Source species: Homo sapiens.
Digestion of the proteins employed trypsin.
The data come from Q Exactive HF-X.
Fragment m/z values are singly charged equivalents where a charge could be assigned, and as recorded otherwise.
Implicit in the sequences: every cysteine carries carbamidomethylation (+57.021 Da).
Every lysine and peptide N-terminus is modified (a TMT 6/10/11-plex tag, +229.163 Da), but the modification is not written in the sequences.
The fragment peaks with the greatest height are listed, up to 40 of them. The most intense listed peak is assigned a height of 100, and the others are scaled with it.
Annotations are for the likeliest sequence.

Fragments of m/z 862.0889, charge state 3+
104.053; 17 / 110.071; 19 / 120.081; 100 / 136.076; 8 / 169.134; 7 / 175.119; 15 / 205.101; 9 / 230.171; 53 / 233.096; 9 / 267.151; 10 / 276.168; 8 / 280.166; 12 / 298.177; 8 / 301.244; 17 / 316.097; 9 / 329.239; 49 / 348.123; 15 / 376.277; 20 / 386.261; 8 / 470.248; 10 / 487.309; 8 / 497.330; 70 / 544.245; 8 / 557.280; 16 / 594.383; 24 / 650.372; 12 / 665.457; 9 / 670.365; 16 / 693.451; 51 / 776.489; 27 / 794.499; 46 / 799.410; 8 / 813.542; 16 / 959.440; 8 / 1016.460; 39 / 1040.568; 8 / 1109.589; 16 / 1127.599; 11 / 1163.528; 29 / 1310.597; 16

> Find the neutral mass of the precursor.
2583.245 Da, found by subtracting 1.00728 from the m/z and multiplying the difference by 3.

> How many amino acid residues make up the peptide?
21 residues in total.

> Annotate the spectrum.
120.081 is imm F, 497.330 is b(3), 230.171 is cleaved tag, 693.451 is b(5), 329.239 is b(1), 794.499 is b(6), 1016.460 is y(9), 1163.528 is y(10), 776.489 is b(6)-H2O, 594.383 is b(4), 110.071 is imm H, 301.244 is a(1), 104.053 is imm M, 1109.589 is b(9)-H2O, 670.365 is y(6), 557.280 is y(5), 1310.597 is y(11), 348.123 is internal TMD, 175.119 is y(1), 280.166 is internal PVT-H2O, 1127.599 is b(9), 470.248 is y(4), 665.457 is a(5), 233.096 is internal TM, 205.101 is internal TM-CO, 959.440 is y(8), 799.410 is y(7), 544.245 is internal PVTMD, 1040.568 is b(8), 298.177 is internal PVT, 276.168 is y(2)

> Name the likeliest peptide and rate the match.
VPAPVTMDSFFFGCELSGHTR
Confidence: very strong, 99%